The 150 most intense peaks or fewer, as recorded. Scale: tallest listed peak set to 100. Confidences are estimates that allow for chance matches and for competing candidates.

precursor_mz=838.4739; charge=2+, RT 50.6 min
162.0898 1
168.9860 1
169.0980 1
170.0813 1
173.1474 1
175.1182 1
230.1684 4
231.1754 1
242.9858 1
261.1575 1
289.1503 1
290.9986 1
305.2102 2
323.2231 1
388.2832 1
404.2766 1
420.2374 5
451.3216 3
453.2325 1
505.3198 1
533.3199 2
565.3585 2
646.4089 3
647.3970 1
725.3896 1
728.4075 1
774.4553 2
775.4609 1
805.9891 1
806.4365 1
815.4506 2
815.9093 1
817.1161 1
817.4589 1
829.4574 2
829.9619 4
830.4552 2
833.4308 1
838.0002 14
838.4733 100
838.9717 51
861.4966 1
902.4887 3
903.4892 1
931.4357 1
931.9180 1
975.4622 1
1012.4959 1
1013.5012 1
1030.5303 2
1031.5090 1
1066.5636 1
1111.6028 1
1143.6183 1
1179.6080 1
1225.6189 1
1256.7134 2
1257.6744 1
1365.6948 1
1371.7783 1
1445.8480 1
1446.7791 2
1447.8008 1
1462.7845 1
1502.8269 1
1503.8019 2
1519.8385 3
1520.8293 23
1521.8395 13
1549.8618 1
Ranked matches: {"(tmtpro)-DLLQSSYNK(tmtpro)": "almost certain"}
Theoretical neutral mass: 1674.9438 Da
Precursor mass error: -6.3 ppm
Matched intensity: 67%
Bonds covered: 8 of 8
From protein: Small ribosomal subunit protein mS29 (DAP3, P51398)
Measured neutral mass: 1674.933 Da
Order taken from the database: none
Fragment ions: y1 (451.3216), y2 (565.3585), y3 (728.4075), y4 (815.4506), y5 (902.4887), y6 (1030.5303), y7 (1143.6183), y8 (1256.7134), b1 (420.2374), b2 (533.3199), b3 (646.4089), b4 (774.4553), b5 (861.4966), b7 (1111.6028), b8 (1225.6189), y6-NH3 (1013.5012), a2 (505.3198), precursor-H2O 2+ (829.4574), precursor-NH3 2+ (829.9619), precursor 2+ (838.4733), cleaved tag (305.2102), b4 iso1 (775.4609), precursor 2+ iso1 (838.9717), y5 iso1 (903.4892)

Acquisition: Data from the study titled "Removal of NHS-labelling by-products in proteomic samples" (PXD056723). The study covers Homo sapiens and Bos taurus. Digestion protease: trypsin. Instrument: Orbitrap Ascend (fragmentation by HCD).